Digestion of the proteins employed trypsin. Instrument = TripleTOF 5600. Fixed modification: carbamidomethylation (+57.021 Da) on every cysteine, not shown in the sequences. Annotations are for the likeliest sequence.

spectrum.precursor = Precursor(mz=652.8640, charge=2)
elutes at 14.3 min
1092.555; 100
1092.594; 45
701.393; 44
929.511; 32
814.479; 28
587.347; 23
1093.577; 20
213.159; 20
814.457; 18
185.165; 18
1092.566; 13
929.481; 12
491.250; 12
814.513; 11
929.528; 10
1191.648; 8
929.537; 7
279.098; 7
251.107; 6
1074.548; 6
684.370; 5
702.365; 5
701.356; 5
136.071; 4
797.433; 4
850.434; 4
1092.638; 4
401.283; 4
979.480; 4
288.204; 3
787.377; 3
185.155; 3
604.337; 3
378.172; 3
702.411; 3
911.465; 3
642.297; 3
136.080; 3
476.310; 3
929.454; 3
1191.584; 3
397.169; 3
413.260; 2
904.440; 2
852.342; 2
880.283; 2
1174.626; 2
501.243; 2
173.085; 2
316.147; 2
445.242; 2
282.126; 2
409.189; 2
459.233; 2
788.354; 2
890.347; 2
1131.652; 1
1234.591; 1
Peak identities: a2 = 185.165 | b2 = 213.159 | int YD = 279.098 | y2 = 288.204 | y3 = 401.283 | b4 = 491.250 | y5 = 587.347 | b5 = 604.337 | y6-17 = 684.370 | b6-17 = 701.356 | y6 = 701.393 | y7 = 814.479 | b8 = 904.440 | y8 = 929.511 | y9-18 = 1074.548 | y9 = 1092.566 | y10-17 = 1174.626 | y10 = 1191.648
Peptide call: LVYDINGEILR
Confidence in the match: 99%
PTMs: none; Theoretical neutral mass: 1303.7136 Da; Backbone bonds with an ion: 8 of 10; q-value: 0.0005